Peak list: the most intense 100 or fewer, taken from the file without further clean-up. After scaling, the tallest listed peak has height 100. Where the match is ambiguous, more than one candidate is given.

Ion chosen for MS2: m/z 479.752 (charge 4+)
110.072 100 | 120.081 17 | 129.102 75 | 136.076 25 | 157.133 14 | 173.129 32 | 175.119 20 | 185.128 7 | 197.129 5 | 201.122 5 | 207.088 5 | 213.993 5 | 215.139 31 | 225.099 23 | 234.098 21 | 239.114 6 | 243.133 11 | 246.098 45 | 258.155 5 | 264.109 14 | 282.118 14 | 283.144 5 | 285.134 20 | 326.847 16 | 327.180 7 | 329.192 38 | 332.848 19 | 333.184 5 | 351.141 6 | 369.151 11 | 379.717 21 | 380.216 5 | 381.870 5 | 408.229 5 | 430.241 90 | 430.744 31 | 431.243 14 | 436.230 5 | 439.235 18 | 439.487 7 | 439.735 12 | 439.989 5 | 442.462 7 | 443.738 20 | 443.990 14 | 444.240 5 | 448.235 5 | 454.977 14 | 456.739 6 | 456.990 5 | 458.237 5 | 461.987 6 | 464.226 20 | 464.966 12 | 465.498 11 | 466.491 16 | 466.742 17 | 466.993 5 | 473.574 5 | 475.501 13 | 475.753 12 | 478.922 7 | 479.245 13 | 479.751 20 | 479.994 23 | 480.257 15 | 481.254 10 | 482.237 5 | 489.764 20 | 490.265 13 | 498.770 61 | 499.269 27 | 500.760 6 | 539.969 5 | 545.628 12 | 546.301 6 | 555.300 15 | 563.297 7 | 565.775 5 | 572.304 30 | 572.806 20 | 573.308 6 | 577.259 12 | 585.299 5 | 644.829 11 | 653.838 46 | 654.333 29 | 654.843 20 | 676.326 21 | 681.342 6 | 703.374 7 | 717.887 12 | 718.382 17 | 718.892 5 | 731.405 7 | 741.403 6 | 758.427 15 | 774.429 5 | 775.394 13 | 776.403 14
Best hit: GSHSLKYFHTSVSRPGR
Chance of being right: 0.99
Next best: n/a
PTMs: none; Chemical formula: C84H130N28O24; Calculated mass: 1914.9813 Da; Measured neutral mass: 1914.979 Da; Residues whose order the peaks leave open: S11-R14, P15-G16
Interpreted peaks: 175.119 -> y1 +R, 329.192 -> y3 +PG, 758.427 -> y7, 379.717 -> y7^2, 430.241 -> y8^2 +T, 498.770 -> y9^2 +H, 332.848 -> y9^3, 572.304 -> y10^2 +F, 381.870 -> y10^3, 653.838 -> y11^2 +Y, 436.230 -> y11^3, 717.887 -> y12^2 +K, 774.429 -> y13^2 +L, 545.628 -> y14^3 +S, 443.738 -> y15^4 +H, 465.498 -> y16^4 +S, 282.118 -> b3 +GSH, 369.151 -> b4 +S, 482.237 -> b5 +L, 555.300 -> y5-NH3, 741.403 -> y7-NH3, 489.764 -> y9-H2O^2, 563.297 -> y10-H2O^2, 644.829 -> y11-H2O^2, 264.109 -> b3-H2O, 351.141 -> b4-H2O, 464.226 -> b5-H2O, 475.501 -> precursor-NH3^4, 479.751 -> precursor^4, 173.129 -> internal SL-CO, 201.122 -> internal SL, 207.088 -> internal SH-H2O, 225.099 -> internal SH, 239.114 -> internal HT, 285.134 -> internal FH, 439.235 -> internal KYF, 110.072 -> imm H, 120.081 -> imm F, 136.076 -> imm Y, 333.184 -> y9^3 isotope, 380.216 -> y7^2 isotope, 430.744 -> y8^2 isotope, 431.243 -> y8^2 2nd isotope, 443.990 -> y15^4 isotope, 444.240 -> y15^4 2nd isotope, 475.753 -> precursor-NH3^4 isotope, 490.265 -> y9-H2O^2 isotope, 499.269 -> y9^2 isotope, 572.806 -> y10^2 isotope, 573.308 -> y10^2 2nd isotope, 654.333 -> y11^2 isotope

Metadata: Biological source: Homo sapiens. The experiment used HCD for fragmentation.